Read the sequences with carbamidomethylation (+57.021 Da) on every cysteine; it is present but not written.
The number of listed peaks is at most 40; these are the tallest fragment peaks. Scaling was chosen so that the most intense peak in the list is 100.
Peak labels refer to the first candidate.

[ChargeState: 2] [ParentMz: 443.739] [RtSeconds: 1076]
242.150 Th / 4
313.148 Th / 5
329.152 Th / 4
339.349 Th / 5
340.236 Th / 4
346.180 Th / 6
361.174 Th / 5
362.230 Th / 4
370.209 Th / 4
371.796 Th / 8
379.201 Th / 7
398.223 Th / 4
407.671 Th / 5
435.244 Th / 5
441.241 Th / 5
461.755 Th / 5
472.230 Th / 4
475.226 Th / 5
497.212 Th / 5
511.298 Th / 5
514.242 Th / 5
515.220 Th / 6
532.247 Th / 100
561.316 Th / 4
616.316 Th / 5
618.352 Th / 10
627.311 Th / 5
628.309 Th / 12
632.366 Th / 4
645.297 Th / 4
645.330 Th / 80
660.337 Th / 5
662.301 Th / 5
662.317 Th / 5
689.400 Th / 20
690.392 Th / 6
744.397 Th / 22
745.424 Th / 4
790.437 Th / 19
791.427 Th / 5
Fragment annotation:
346.180  y3
475.226  y4
532.247  y5
645.330  y6
744.397  y7
242.150  b3
514.242  y5-H2O
515.220  y5-NH3
628.309  y6-NH3
Best hit: AAVLGENGR
P(correct): 99%
Modified residues: none
Calculated monoisotopic mass: 885.4668 Da
Share of listed intensity explained: 56%
From protein: RNA-binding protein Raly (RALY, Q9UKM9)
Protein positions: 70-78
Taxon: Homo sapiens
Measured neutral mass: 885.463 Da
Stretches of unproven order: N7-R9

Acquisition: The sample under study is from Homo sapiens. The sample: strain: FreeStyle 293-F; material: cells; treatment: vehicle (DMSO); time: 10 min. The digestion used trypsin.